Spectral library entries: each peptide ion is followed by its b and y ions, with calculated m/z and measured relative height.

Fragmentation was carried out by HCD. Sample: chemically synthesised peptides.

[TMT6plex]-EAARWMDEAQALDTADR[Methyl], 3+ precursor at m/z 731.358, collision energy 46
> 189.135/1000 y_1
> 304.162/50 y_2
> 329.198/120 b_4²⁺
> 359.213/210 b_1
> 375.199/50 y_3
> 422.237/20 b_5²⁺
> 430.250/240 b_2
> 476.246/450 y_4
> 487.758/40 b_6²⁺
> 501.287/170 b_3
> 545.271/390 b_7²⁺
> 591.273/80 y_5
> 609.792/150 b_8²⁺
> 645.311/100 b_9²⁺
> 657.388/20 b_4
> 704.357/60 y_6
> 709.340/160 b_10²⁺
> 744.859/30 b_11²⁺
> 775.394/60 y_7
> 974.490/40 y_9
> 1089.535/40 b_7
> 1103.533/40 y_10
> 1218.560/40 y_11
> 1289.615/20 b_9

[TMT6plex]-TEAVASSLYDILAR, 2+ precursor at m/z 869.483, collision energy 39
> 175.119/450 y_1
> 246.156/70 y_2
> 331.218/220 b_1
> 359.240/90 y_3
> 460.260/440 b_2
> 472.324/1000 y_4
> 531.298/460 b_3
> 587.351/60 y_5
> 630.366/380 b_4
> 701.403/220 b_5
> 750.414/40 y_6
> 788.435/120 b_6
> 863.499/30 y_7
> 875.467/140 b_7
> 950.531/50 y_8
> 988.551/80 b_8
> 1037.563/90 y_9
> 1108.600/180 y_10
> 1151.615/30 b_9
> 1207.668/90 y_11
> 1266.641/260 b_10
> 1278.705/150 y_12
> 1379.726/20 b_11
> 1407.748/80 y_13
> 1492.810/10 b_12
> 1563.847/30 b_13

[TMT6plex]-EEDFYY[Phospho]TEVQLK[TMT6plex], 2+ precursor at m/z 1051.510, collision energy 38
> 359.213/310 b_1
> 376.276/690 y_1
> 488.255/250 b_2
> 489.360/400 y_2
> 603.282/1000 b_3
> 617.418/320 y_3
> 716.487/150 y_4
> 750.351/320 b_4
> 845.529/90 y_5
> 913.414/260 b_5
> 946.577/130 y_6
> 1156.444/130 b_6
> 1189.607/70 y_7
> 1257.491/60 b_7
> 1386.534/130 b_8
> 1485.602/70 b_9
> 1499.739/60 y_9
> 1613.661/60 b_10

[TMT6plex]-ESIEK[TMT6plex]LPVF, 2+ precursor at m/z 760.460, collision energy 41
> 166.086/10 y_1
> 265.155/40 y_2
> 359.213/310 b_1
> 362.207/80 y_3
> 446.245/390 b_2
> 475.292/20 y_4
> 523.318/1000 b_5²⁺
> 559.329/260 b_3
> 579.860/630 b_6²⁺
> 628.387/170 b_7²⁺
> 677.921/140 b_8²⁺
> 688.371/610 b_4
> 832.549/60 y_5
> 961.592/50 y_6
> 1045.629/110 b_5
> 1074.676/10 y_7
> 1158.714/40 b_6
> 1161.708/50 y_8

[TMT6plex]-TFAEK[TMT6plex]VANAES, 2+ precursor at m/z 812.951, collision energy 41
> 331.218/650 b_1
> 478.286/550 b_2
> 518.316/780 b_5²⁺
> 549.323/560 b_3
> 567.850/440 b_6²⁺
> 603.368/460 b_7²⁺
> 660.390/910 b_8²⁺
> 678.366/1000 b_4
> 695.908/190 b_9²⁺
> 760.430/180 b_10²⁺
> 947.536/170 y_7
> 1035.624/110 b_5
> 1076.578/120 y_8
> 1134.692/110 b_6
> 1147.616/140 y_9
> 1294.684/90 y_10

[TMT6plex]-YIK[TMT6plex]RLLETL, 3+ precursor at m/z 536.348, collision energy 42
> 132.102/821 y_1
> 233.150/786 y_2
> 362.192/71 y_3
> 393.234/1000 b_1
> 432.291/964 b_3²⁺
> 506.318/357 b_2
> 510.342/143 b_4²⁺
> 551.363/250 y_7²⁺
> 566.884/143 b_5²⁺
> 607.905/322 y_8²⁺
> 687.947/143 b_7²⁺
> 744.461/107 y_6

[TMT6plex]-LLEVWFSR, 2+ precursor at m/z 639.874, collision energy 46
> 175.119/470 y_1
> 262.151/110 y_2
> 343.254/400 b_1
> 409.219/80 y_3
> 456.338/290 b_2
> 585.381/1000 b_3
> 595.299/80 y_4
> 684.449/340 b_4
> 694.367/130 y_5
> 823.410/40 y_6
> 870.529/40 b_5
> 936.494/60 y_7